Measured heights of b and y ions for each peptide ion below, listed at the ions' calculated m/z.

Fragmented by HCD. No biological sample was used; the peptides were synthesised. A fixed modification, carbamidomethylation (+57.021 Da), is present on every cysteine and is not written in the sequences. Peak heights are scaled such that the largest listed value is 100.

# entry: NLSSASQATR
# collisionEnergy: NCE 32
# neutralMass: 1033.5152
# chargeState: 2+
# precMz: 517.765
175.119(3) = y1
228.134(24) = b2
276.167(2) = y2
315.166(3) = b3
347.204(3) = y3
475.262(3) = y4
562.294(14) = y5
633.331(13) = y6
720.363(30) = y7
807.396(100) = y8

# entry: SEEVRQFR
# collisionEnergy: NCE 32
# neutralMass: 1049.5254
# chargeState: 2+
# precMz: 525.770
175.119(69) = y1
217.082(62) = b2
322.187(14) = y2
346.124(31) = b3
353.211(100) = y5(2+)
417.733(61) = y6(2+)
450.246(28) = y3
601.294(13) = b5
705.415(6) = y5
729.353(23) = b6
876.421(26) = b7

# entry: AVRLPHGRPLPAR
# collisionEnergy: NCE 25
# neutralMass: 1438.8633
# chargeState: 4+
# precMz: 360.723
164.111(2) = b3(2+)
171.113(3) = b2
172.108(4) = y3(2+)
175.119(10) = y1
220.653(4) = b4(2+)
246.156(5) = y2
269.179(4) = b5(2+)
277.176(3) = y5(2+)
296.516(4) = b8(3+)
301.847(2) = y8(3+)
327.214(19) = b3
328.867(3) = b9(3+)
334.198(10) = y9(3+)
337.708(13) = b6(2+)
343.209(31) = y3
366.561(9) = b10(3+)
371.893(1) = y10(3+)
383.738(100) = y7(2+)
398.912(3) = b11(3+)
422.591(2) = b12(3+)
423.927(52) = y11(3+)
440.298(35) = b4
444.270(4) = b8(2+)
452.267(89) = y8(2+)
456.949(67) = y12(3+)
500.794(22) = y9(2+)
537.351(4) = b5
549.338(7) = b10(2+)
553.346(13) = y5
557.336(5) = y10(2+)

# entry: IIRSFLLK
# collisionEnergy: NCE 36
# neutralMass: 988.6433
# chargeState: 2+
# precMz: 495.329
147.113(57) = y1
227.175(3) = b2
260.197(20) = y2
309.192(2) = b5(2+)
373.281(2) = y3
383.277(9) = b3
470.309(7) = b4
607.381(1) = y5
617.377(70) = b5
730.461(100) = b6
763.482(6) = y6
843.545(24) = b7
876.567(5) = y7

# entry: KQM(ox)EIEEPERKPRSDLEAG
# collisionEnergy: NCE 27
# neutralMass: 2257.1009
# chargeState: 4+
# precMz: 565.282
147.076(17) = y2
533.239(5) = b4
623.976(5) = b15(3+)
646.323(2) = b5
661.670(11) = b16(3+)
677.857(5) = y12(2+)
704.685(100) = b17(3+)
728.364(35) = b18(3+)
742.379(2) = y13(2+)
775.365(3) = b6
806.900(2) = y14(2+)

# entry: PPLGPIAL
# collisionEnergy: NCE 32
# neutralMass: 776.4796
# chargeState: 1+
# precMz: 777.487
195.113(17) = b2
203.139(3) = y2
308.197(56) = b3
316.223(2) = y3
365.218(74) = b4
413.276(32) = y4
462.271(14) = b5
470.297(38) = y5
575.355(57) = b6
583.381(8) = y6
646.392(82) = b7
680.434(100) = y7

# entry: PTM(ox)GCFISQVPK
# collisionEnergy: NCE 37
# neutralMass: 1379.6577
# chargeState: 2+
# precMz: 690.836
147.113(16) = y1
199.108(9) = b2
244.166(100) = y2
343.234(7) = y3
346.143(5) = b3
403.165(3) = b4
471.293(2) = y4
558.325(13) = y5
563.195(9) = b5
671.409(6) = y6
710.264(16) = b6
818.477(5) = y7
823.348(8) = b7
910.380(2) = b8
978.508(2) = y8
1035.529(9) = y9
1038.438(4) = b9
1182.565(2) = y10
1283.612(1) = y11

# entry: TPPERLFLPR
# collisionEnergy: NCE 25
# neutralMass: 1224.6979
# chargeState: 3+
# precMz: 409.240
199.108(5) = b2
401.258(1) = y6(2+)
465.780(2) = y7(2+)
514.306(100) = y8(2+)
562.832(13) = y9(2+)

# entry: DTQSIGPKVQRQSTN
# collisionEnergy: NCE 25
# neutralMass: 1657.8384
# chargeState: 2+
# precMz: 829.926
432.173(40) = b4
557.802(40) = y10(2+)
657.860(20) = y12(2+)
713.376(20) = b13(2+)
721.889(20) = y13(2+)
733.359(20) = y6
763.900(60) = b14(2+)
772.413(100) = y14(2+)
1057.575(20) = y9
1114.596(80) = y10

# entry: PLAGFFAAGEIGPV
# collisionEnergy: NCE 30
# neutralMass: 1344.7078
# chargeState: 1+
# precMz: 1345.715
211.144(18) = b2
215.139(20) = y2
272.160(17) = y3
282.181(35) = b3
339.203(26) = b4
486.271(42) = b5
633.340(48) = b6
704.377(60) = b7
775.414(44) = b8
832.435(27) = b9
961.478(100) = b10
1074.562(34) = b11
1131.583(11) = b12

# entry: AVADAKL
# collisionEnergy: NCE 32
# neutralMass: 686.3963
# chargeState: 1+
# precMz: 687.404
171.113(68) = b2
242.150(22) = b3
260.197(100) = y2
331.234(64) = y3
357.177(89) = b4
428.214(49) = b5
446.261(19) = y4
517.298(38) = y5
556.309(16) = b6

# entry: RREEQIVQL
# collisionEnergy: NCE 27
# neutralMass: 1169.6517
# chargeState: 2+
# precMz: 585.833
260.160(18) = y2
313.210(13) = b2
350.180(6) = b5(2+)
359.229(8) = y3
406.722(17) = b6(2+)
442.252(21) = b3
456.257(48) = b7(2+)
520.286(100) = b8(2+)
571.295(13) = b4
812.437(5) = b6
911.506(16) = b7

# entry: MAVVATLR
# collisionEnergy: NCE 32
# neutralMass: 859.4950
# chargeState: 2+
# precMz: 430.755
175.119(23) = y1
203.085(91) = b2
280.182(1) = y5(2+)
288.203(4) = y2
302.153(25) = b3
389.251(13) = y3
460.288(81) = y4
559.356(100) = y5
658.425(72) = y6
729.462(46) = y7

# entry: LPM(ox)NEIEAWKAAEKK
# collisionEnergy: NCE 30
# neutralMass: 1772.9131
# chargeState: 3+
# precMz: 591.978
211.144(33) = b2
337.713(22) = y6(2+)
430.753(22) = y7(2+)
466.272(56) = y8(2+)
530.793(11) = y9(2+)
546.325(78) = y5
587.335(33) = y10(2+)
601.265(33) = b5
674.420(44) = y6
708.878(67) = y12(2+)
714.349(22) = b6
782.395(100) = y13(2+)
830.922(78) = y14(2+)
843.392(22) = b7
860.499(11) = y7
914.429(11) = b8
931.536(11) = y8
1060.579(11) = y9